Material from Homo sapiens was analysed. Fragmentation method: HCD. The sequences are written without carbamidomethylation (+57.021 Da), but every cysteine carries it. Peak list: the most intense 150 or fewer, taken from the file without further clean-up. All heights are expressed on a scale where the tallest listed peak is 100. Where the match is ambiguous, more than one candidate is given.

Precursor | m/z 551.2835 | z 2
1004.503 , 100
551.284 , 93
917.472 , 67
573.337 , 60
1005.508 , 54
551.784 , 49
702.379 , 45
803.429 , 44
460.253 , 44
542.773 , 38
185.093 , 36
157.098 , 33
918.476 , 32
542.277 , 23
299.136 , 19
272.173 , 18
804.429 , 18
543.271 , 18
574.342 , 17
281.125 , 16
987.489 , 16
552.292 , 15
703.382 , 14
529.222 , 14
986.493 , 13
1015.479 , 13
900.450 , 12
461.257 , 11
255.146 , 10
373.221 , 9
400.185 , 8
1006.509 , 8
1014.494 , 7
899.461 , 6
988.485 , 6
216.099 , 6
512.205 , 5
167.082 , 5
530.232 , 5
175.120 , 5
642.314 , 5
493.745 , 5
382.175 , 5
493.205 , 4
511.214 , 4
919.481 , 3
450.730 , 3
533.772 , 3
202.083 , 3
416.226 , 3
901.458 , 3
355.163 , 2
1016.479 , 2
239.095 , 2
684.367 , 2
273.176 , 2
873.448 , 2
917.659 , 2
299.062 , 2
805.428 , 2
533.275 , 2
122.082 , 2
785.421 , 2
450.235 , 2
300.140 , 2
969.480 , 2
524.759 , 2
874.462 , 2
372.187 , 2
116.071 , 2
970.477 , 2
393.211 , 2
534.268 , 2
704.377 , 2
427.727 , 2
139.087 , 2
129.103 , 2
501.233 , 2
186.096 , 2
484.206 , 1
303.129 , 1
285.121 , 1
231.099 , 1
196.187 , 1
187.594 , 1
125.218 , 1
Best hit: PSNTEISTPR [0.99]
Chemical formula: C45H76N14O18 | Monoisotopic mass: 1100.5462 Da | Precursor error: +5.7 ppm | Intensity explained: 92% | Bond coverage: 9 of 9 | From protein: Rab GTPase-activating protein 1-like (RABGAP1L, Q5R372) | Location: 107-116 | Organism: Homo sapiens | Neutral mass: 1100.552 Da | Residues whose order the peaks leave open: none
Fragment assignments: y1 at 175.120 | y2 at 272.173 | y3 at 373.221 | y4 at 460.253 | y5 at 573.337 | y6 at 702.379 | y7 at 803.429 | y8 at 917.472 | y9 at 1004.503 | b2 at 185.093 | b3 at 299.136 | b4 at 400.185 | b5 at 529.222 | b6 at 642.314 | y2-NH3 at 255.146 | y6-H2O at 684.367 | y7-H2O at 785.421 | y7-H2O++ at 393.211 | y8-H2O at 899.461 | y8-NH3 at 900.450 | y8-H2O++ at 450.235 | y8-NH3++ at 450.730 | y9-H2O at 986.493 | y9-H2O++ at 493.745 | b2-H2O at 167.082 | b3-H2O at 281.125 | b4-H2O at 382.175 | b5-H2O at 511.214 | b5-NH3 at 512.205 | a2 at 157.098 | a4 at 372.187 | a5 at 501.233 | precursor-H2O++ at 542.277 | precursor-NH3++ at 542.773 | precursor++ at 551.284 | int. SN at 202.083 | int. NT at 216.099 | int. TE at 231.099 | int. SNT-H2O at 285.121 | int. SNT at 303.129 | b2 isotope at 186.096 | y2 isotope at 273.176 | b3 isotope at 300.140 | y4 isotope at 461.257 | precursor-NH3++ isotope at 543.271 | precursor++ isotope at 551.784 | y5 isotope at 574.342 | y6 isotope at 703.382 | y7 isotope at 804.429 | y7 2nd isotope at 805.428 | y8-NH3 isotope at 901.458 | y8 isotope at 918.476 | y8 2nd isotope at 919.481 | y9-H2O isotope at 987.489 | y9-H2O 2nd isotope at 988.485 | y9 isotope at 1005.508 | y9 2nd isotope at 1006.509